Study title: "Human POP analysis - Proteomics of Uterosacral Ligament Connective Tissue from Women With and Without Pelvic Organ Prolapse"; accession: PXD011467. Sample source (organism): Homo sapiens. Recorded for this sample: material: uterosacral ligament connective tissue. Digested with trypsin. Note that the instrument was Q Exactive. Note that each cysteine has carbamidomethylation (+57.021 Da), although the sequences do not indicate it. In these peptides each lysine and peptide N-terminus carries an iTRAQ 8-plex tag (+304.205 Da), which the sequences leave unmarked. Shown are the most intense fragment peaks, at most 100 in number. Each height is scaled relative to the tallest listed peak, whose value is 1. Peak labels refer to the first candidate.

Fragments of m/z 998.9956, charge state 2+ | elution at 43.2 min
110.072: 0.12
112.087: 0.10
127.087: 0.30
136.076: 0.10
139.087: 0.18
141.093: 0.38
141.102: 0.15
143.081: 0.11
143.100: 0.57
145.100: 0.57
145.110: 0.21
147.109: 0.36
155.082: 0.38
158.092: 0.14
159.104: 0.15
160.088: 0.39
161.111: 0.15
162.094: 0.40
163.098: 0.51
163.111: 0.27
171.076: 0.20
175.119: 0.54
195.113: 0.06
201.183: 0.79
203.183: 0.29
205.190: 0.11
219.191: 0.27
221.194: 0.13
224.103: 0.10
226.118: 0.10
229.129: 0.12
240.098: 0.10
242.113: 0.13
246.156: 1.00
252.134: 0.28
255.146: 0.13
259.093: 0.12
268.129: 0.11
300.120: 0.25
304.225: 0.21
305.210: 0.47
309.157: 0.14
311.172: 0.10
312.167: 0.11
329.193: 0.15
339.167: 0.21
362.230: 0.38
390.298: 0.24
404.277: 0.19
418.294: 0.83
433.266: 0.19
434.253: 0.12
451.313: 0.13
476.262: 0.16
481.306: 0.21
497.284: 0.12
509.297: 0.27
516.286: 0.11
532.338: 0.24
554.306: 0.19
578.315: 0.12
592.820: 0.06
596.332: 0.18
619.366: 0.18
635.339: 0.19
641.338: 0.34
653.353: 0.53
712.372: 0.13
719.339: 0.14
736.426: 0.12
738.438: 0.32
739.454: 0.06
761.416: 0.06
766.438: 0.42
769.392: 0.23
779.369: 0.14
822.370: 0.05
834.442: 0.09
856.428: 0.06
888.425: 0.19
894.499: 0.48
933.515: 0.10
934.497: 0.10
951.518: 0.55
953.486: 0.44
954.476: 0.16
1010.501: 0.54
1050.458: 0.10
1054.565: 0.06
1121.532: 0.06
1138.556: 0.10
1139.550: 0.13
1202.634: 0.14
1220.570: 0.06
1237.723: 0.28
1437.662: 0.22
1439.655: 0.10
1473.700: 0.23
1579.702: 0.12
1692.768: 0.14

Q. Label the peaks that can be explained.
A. y1 +R 175.119, y2 +A 246.156, y8 822.370, y10 +NN 1050.458, y12 +GI 1220.570, y15 +NMN 1579.702, b1 +I 418.294, b2 +N 532.338, b5 +MNG 834.442, y1-NH3 158.092, y2-NH3 229.129, a1 390.298, imm R-NH3 112.087, cleaved tag 305.210

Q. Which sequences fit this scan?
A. INMNGINNSSGMVDAR (99%)

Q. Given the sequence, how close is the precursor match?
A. The calculated value is m/z 998.9959, and the resulting error is -0.3 ppm.

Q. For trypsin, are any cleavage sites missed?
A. None present.